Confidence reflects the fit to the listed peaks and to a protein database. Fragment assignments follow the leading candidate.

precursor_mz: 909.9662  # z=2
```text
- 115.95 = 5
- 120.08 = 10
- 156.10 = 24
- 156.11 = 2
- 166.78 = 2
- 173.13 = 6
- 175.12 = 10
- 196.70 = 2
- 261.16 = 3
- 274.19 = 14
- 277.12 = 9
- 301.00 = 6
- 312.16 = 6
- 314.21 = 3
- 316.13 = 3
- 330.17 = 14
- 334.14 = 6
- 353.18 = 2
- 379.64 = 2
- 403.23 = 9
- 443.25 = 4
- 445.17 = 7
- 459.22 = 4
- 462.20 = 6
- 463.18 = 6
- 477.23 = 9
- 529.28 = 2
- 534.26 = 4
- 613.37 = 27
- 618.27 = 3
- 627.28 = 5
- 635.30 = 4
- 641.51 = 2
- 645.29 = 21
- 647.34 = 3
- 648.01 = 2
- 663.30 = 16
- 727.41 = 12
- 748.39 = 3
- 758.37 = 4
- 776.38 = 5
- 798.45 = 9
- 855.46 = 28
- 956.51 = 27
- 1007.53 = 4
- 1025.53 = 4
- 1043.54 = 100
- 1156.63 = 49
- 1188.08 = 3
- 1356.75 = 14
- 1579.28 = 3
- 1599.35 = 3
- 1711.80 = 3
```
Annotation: 175.12 (y1) | 274.19 (y2) | 403.23 (y3) | 613.37 (y5) | 727.41 (y6) | 798.45 (y7) | 855.46 (y8) | 956.51 (y9) | 1043.54 (y10) | 1156.63 (y11) | 1356.75 (y12) | 334.14 (b3) | 463.18 (b4) | 663.30 (b5) | 776.38 (b6) | 1025.53 (y10-H2O) | 316.13 (b3-H2O) | 445.17 (b4-H2O) | 645.29 (b5-H2O) | 758.37 (b6-H2O) | 635.30 (a5) | 748.39 (a6) | 277.12 (int FE) | 312.16 (int EK(lac)-H2O) | 314.21 (int K(lac)I) | 330.17 (int EK(lac)) | 443.25 (int EK(lac)I) | 459.22 (int FEK(lac)-H2O) | 477.23 (int FEK(lac)) | 534.26 (int GFEK(lac)) | 120.08 (immonium F)
Peptide candidates:
  EGFEK(lac)ISTGANPIEVR: good
PTMs: lactylation on K5 | Theoretical neutral mass: 1817.9159 Da | Precursor mass error: +1.0 ppm | From protein: Heat shock protein 60 (hsp60, I6ZGD4)

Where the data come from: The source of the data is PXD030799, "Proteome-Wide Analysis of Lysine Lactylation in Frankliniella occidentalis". organism=Frankliniella sp. BIOUG14947-G11. Recorded for this sample: material: whole insect; extract: anti-lactyllysine immunoaffinity enrichment. The sample was digested using trypsin. The instrument was Q Exactive HF, and the fragmentation method was HCD.